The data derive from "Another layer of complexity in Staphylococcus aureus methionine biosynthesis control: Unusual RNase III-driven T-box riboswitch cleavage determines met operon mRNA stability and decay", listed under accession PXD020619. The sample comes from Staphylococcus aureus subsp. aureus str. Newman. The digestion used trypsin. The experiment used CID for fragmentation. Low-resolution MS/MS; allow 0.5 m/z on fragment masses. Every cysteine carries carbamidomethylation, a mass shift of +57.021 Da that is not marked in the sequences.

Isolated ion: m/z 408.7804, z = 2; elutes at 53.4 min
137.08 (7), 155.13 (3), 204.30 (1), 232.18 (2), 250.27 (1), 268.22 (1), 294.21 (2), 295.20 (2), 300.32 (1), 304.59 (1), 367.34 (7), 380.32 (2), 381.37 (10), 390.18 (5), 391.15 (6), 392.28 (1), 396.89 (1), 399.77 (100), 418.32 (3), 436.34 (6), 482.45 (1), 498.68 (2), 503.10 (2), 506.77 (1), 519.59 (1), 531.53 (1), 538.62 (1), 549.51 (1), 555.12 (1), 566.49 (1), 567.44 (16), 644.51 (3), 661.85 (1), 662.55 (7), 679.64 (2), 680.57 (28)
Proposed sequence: K(+8.01)LADILK(+8.01)
Reliability: confident
Alternatives: none found
Modified residues: a heavy SILAC label on K1 and a heavy SILAC label on K7; Molecular formula: C25[13C]12H69N5[15N]4O10; Precursor mass error: +1.4 ppm; Intensity explained: 72%; Backbone bonds with an ion: 4 of 6; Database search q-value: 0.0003; Species: Staphylococcus aureus; Order taken from the database: A3-D4
Identified fragments: {"155.13": "y1", "381.37": "y3", "399.77": "precursor-H2O++", "418.32": "b4-H2O", "436.34": "b4", "567.44": "y5", "644.51": "b6-H2O", "680.57": "y6"}